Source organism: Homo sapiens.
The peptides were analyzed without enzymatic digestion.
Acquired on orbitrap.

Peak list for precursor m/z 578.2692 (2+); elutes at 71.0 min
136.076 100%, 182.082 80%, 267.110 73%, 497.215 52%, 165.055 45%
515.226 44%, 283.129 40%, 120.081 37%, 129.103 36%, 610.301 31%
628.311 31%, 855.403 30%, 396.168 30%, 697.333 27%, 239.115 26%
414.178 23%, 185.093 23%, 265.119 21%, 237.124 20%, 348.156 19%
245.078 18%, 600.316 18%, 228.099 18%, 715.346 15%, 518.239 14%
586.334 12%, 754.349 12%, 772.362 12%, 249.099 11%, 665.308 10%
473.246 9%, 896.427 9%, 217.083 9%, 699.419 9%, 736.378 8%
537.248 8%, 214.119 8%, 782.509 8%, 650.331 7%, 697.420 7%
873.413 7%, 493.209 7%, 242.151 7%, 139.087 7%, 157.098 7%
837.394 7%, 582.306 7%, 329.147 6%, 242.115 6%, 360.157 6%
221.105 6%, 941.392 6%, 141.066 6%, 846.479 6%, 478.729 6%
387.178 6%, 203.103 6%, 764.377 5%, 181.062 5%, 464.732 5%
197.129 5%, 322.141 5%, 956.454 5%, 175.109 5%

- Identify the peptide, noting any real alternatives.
  HEFTISGTTY (confidence 99%)

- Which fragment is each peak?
  imm F (120.081), imm Y (136.076), internal TT-CO (175.109), y(1) (182.082), internal TT-H2O (185.093), internal TT (203.103), a(2) (239.115), b(2)-H2O (249.099), y(2)-H2O (265.119), b(2) (267.110), y(2) (283.129), b(3)-H2O (396.168), b(3) (414.178), b(9)-H2O(2+) (478.729), b(4)-H2O (497.215), b(4) (515.226), a(5) (600.316), b(5)-H2O (610.301), b(5) (628.311), b(6)-H2O (697.333), b(6) (715.346), b(7)-H2O (754.349), b(7) (772.362), b(8)-H2O (855.403), b(8) (873.413), b(9)-H2O (956.454)

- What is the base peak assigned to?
  m/z 136.076 is assigned as imm Y, that is, the immonium ion of tyrosine.

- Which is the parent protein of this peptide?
  Sarcoplasmic/endoplasmic reticulum calcium ATPase 3 (ATP2A3, Q93084), residues 380 to 389.

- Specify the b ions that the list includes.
  b2, b3, b4, b5, b6, b7 and b8.

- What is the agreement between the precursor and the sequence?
  The calculated m/z comes out at 578.2695, for an error of -0.5 ppm.